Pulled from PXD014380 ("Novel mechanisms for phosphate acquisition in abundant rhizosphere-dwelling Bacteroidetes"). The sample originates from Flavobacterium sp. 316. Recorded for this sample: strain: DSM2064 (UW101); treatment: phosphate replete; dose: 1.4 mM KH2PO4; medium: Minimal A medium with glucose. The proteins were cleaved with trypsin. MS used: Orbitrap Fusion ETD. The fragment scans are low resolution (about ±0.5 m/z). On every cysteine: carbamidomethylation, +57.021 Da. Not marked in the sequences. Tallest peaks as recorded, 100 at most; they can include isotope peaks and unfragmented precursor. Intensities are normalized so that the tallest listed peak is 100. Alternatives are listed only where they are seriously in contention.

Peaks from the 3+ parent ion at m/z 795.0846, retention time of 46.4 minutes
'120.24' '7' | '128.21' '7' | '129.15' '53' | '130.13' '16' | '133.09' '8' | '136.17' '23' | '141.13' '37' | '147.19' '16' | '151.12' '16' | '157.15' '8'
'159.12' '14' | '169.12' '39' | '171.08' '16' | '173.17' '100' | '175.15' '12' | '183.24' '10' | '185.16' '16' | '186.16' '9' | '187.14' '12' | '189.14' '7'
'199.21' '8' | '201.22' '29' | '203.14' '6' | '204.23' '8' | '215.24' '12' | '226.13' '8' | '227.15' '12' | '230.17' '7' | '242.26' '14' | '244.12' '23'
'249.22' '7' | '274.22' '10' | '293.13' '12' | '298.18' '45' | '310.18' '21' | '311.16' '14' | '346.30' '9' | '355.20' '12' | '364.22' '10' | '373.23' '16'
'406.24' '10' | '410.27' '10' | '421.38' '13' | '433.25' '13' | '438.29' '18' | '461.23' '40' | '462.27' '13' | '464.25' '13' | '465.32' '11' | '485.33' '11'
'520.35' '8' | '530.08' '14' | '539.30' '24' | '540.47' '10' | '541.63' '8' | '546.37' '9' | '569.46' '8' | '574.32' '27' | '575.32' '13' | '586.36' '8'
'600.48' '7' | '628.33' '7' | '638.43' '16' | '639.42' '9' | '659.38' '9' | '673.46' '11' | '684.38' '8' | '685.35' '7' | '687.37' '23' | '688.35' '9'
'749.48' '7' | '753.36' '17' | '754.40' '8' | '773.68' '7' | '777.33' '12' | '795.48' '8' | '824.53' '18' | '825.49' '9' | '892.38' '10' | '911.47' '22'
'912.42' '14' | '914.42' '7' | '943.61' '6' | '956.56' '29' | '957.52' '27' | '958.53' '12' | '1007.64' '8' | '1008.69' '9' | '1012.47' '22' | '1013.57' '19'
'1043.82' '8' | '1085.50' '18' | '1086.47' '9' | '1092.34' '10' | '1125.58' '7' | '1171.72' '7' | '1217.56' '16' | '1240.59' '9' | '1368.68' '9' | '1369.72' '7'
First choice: none found